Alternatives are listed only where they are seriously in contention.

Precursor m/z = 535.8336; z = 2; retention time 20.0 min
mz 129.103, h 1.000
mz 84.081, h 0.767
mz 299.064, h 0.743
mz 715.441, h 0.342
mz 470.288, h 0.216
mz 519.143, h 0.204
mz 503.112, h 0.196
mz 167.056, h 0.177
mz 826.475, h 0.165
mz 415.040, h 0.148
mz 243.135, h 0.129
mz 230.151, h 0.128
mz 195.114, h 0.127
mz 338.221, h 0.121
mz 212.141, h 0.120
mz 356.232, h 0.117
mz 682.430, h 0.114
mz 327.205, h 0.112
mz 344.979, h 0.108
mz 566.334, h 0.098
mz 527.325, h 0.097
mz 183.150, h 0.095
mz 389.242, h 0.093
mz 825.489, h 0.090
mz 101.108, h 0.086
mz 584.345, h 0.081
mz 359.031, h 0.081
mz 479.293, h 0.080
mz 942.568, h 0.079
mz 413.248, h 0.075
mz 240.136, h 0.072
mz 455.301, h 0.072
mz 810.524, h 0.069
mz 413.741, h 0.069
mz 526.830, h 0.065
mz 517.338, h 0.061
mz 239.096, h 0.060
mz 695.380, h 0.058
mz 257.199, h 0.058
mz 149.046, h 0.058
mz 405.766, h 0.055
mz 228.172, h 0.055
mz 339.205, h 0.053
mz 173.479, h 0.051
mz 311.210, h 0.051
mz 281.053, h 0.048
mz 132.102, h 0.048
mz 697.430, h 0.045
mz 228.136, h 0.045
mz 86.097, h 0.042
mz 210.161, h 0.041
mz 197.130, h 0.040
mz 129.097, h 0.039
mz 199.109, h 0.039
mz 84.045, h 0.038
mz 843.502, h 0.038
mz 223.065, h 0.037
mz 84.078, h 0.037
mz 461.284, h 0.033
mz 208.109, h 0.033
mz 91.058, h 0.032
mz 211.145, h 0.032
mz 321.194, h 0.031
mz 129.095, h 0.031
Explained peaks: Imm-K-NH3 at 84.081; y6 at 715.441; b8++ at 470.288; y7-NH3 at 826.475; y2-H2O at 243.135; b3-H2O at 338.221; b3 at 356.232; b6 at 682.430; int(PTK) at 327.205; parent-NH3++ at 527.325; y3 at 389.242; y7-H2O at 825.489; a1 at 101.108; int(PTKKE) at 584.345; y8 at 942.568; y7-H2O++ at 413.248; int(PTKK) at 455.301; b7 at 810.524; y7-NH3++ at 413.741; parent-H2O++ at 526.830; y4 at 517.338; b7++ at 405.766; b2 at 228.172; b3-NH3 at 339.205; y1 at 132.102; y6-H2O at 697.430; Imm-L/I at 86.097; b2-H2O at 210.161; Imm-E-H2O at 84.045; y7 at 843.502; b8-H2O++ at 461.284; b2-NH3 at 211.145
Sequences that fit:
#1 KVQPTKKEL (confidence 0.99)
Modifications: none
Formula: C48H87N13O14
Error: +2.9 ppm
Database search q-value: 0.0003
Protein: Bromodomain adjacent to zinc finger domain protein 1A (BAZ1A, Q9NRL2)
Observed mass: 1069.653 Da
Residues whose order the peaks leave open: P4-T5

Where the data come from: The sample originates from Homo sapiens. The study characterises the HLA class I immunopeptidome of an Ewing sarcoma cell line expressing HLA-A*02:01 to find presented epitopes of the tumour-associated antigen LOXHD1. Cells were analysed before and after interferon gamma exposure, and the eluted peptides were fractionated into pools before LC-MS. Experimental condition: run type: fraction series; strain: SK-N-MC expressing HLA-A*02:01; material: cells; health: Ewing sarcoma; treatment: interferon gamma; dose: 100 IU/mL; time: 24 h; extract: HLA class I peptides (bb7.2 immunoprecipitation); fraction: 9. Undigested sample; no protease applied. Instrument: Orbitrap Fusion, HCD.